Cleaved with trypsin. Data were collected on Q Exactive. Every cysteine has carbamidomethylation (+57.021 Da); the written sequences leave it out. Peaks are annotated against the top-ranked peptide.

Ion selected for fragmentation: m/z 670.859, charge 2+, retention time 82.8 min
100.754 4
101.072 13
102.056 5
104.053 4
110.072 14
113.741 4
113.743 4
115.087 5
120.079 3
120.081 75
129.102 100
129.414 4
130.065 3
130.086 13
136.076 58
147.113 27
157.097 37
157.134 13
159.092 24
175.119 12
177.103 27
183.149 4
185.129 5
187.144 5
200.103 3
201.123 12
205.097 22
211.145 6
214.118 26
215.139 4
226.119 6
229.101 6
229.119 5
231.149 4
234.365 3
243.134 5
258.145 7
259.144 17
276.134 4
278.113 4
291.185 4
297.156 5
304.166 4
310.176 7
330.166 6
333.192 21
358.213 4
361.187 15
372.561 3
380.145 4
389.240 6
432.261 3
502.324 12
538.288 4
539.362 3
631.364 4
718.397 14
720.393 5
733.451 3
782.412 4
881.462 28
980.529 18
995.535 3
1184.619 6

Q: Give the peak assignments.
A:
| m/z | ion |
|---|---|
| 147.113 | y1 |
| 389.240 | y3 |
| 502.324 | y4 |
| 631.364 | y5 |
| 718.397 | y6 |
| 881.462 | y7 |
| 980.529 | y8 |
| 1184.619 | y10 |
| 157.097 | b2 |
| 214.118 | b3 |
| 361.187 | b4 |
| 130.086 | y1-NH3 |
| 258.145 | y2-H2O |
| 129.102 | a2 |
| 333.192 | a4 |
| 177.103 | int(GF-CO) |
| 205.097 | int(GF) |
| 215.139 | int(EL-CO) |
| 243.134 | int(EL) |
| 304.166 | int(VGF) |
| 330.166 | int(SEL) |
| 380.145 | int(YSE) |
| 102.056 | Imm-E |
| 120.081 | Imm-F |
| 136.076 | Imm-Y |

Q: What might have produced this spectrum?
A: GVGFVYSELLEK (very strong)